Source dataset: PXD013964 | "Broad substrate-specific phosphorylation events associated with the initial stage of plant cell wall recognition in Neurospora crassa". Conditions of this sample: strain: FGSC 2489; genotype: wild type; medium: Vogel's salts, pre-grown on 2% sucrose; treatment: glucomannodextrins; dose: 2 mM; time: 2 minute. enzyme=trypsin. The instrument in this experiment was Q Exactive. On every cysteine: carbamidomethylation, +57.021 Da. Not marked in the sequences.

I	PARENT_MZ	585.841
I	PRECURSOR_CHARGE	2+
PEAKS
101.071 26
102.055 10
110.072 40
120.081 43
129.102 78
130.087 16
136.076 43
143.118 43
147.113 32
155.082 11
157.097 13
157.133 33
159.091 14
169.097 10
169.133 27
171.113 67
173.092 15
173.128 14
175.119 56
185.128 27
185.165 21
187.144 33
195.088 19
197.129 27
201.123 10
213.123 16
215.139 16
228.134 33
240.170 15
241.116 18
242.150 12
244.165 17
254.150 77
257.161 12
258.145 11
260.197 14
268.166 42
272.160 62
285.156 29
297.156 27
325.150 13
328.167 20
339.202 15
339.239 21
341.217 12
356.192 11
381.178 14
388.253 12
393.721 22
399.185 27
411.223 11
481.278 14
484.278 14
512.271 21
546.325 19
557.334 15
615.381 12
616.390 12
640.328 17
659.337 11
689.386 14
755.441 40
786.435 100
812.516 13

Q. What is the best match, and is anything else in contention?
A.
1) VATLPE(me)SALQK (confidence 90%)

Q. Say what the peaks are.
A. imm. Q at 101.071 | y1-H2O at 129.102 | y1-NH3 at 130.087 | a2 at 143.118 | y1 at 147.113 | b2 at 171.113 | a3 at 244.165 | b3-H2O at 254.150 | y2-H2O at 257.161 | y2-NH3 at 258.145 | b3 at 272.160 | y3 at 388.253 | y7++ at 393.721 | int(PE(me)SA) at 399.185 | int(PE(me)SAL) at 512.271 | y5 at 546.325 | int(PE(me)SALQ) at 640.328 | y6 at 689.386 | y7 at 786.435